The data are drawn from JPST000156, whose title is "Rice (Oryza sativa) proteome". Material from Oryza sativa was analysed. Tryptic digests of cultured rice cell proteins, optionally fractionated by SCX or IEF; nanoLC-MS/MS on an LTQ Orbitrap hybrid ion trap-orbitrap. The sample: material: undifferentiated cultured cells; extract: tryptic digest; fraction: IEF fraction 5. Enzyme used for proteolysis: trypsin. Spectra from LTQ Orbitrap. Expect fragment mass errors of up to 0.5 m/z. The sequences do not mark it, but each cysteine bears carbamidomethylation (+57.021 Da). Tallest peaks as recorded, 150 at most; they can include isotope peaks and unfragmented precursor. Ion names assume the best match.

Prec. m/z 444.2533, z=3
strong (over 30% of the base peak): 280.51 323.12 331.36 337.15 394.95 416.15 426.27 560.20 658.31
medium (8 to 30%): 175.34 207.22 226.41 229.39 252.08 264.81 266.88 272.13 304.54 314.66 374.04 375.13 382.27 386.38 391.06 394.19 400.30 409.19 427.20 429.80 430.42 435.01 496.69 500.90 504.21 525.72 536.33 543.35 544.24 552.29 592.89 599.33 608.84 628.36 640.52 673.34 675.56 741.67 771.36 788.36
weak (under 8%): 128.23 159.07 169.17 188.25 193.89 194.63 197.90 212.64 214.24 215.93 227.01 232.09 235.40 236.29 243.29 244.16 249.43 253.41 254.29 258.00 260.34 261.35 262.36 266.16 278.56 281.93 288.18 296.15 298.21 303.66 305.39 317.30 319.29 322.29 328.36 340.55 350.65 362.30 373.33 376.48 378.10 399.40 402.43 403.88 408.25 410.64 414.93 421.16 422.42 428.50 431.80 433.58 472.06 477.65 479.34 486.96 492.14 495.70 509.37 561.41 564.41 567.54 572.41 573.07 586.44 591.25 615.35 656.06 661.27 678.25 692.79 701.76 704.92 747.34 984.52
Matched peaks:
ion	m/z
y6	658.31
b4	560.20
b4(2+)	280.51
b5(2+)	337.15
b6(2+)	394.95
y3	331.36
y4	430.42
b6	788.36
b10(2+)	592.89
b5	673.34
y7(2+)	386.38
b9(2+)	536.33
b8(2+)	500.90
y5	543.35
y5(2+)	272.13
b3	374.04
y7 or b6-NH3	771.36
y8(2+)	479.34
Imm-W	159.07
Potential peptides:
* RCGWLDIVALK 0.99
PTMs: only the fixed ones; Formula: C60H99N17O15S; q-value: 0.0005; Precursor neutral mass: 1329.738 Da; Order not fixed by the main ion series: R1-G3